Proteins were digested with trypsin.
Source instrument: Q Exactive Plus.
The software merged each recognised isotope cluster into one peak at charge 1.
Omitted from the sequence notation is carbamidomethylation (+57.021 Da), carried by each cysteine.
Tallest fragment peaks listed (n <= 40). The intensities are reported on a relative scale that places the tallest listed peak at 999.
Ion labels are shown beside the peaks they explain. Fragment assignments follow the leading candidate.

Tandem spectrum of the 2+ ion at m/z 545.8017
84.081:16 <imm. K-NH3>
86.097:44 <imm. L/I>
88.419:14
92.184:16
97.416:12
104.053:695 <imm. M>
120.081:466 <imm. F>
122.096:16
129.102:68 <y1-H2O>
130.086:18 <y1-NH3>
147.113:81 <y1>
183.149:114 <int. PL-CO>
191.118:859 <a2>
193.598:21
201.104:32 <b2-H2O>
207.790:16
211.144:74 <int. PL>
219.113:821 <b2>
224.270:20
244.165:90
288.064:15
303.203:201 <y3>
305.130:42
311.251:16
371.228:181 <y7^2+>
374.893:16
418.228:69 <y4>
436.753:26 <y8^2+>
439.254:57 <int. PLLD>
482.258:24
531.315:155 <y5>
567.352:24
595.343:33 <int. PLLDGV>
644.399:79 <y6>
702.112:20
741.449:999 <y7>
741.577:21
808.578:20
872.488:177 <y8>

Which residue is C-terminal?
Lysine, i.e. K.

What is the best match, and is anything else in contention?
AFMPLLDGVK 0.99

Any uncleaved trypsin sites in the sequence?
Zero.